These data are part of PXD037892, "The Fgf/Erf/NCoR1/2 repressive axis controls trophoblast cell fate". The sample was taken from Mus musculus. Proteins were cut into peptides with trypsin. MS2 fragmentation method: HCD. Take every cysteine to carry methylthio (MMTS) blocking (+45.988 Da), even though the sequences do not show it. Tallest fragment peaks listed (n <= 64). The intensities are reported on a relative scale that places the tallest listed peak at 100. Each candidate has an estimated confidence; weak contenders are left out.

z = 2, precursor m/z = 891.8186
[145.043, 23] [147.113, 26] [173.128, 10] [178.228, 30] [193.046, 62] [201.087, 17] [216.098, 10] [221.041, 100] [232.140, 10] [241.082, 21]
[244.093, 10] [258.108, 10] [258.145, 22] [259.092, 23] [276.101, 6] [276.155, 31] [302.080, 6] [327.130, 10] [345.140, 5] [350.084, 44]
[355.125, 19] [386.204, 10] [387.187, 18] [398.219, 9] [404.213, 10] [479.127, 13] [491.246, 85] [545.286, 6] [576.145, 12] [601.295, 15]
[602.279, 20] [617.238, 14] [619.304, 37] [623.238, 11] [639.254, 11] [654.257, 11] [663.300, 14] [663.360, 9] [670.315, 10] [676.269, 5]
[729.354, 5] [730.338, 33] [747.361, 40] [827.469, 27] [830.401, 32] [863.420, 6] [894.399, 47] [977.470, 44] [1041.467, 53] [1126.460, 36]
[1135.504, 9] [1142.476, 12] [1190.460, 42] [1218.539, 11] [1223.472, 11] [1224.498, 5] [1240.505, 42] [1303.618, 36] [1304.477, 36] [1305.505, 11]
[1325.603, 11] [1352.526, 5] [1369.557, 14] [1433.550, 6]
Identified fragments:
m/z 147.113: y1 +K
m/z 276.155: y2 +E
m/z 404.213: y3 +Q
m/z 491.246: y4 +S
m/z 619.304: y5 +Q
m/z 747.361: y6 +Q
m/z 894.399: y7 +M[Oxidation]
m/z 1041.467: y8 +F
m/z 1190.460: y9 +C
m/z 1433.550: y11 +EN
m/z 221.041: b2 +CA
m/z 350.084: b3 +E
m/z 479.127: b4 +E
m/z 258.145: y2-H2O
m/z 386.204: y3-H2O
m/z 387.187: y3-NH3
m/z 601.295: y5-H2O
m/z 602.279: y5-NH3
m/z 729.354: y6-H2O
m/z 730.338: y6-NH3
m/z 830.401: y7-CH4SO
m/z 977.470: y8-CH4SO
m/z 1126.460: y9-CH4SO
m/z 1240.505: y10-CH4SO
m/z 1369.557: y11-CH4SO
m/z 576.145: b5-NH3
m/z 193.046: a2
m/z 201.087: internal AE
m/z 216.098: internal QS
m/z 241.082: internal EE-H2O
m/z 244.093: internal EN
m/z 258.108: internal QE
m/z 259.092: internal EE
m/z 276.101: internal M[Oxidation]Q
m/z 327.130: internal SQE-H2O
m/z 345.140: internal SQE
Ranking:
1. CAEENCFM[Oxidation]QQSQEK | 0.99
Modifications: oxidation on M8
Theoretical neutral mass: 1781.6187 Da
Intensity explained: 73%
Bond coverage: 12 of 13
Species: Mus musculus
Measured neutral mass: 1781.623 Da
Order not shown by the fragments: C1-A2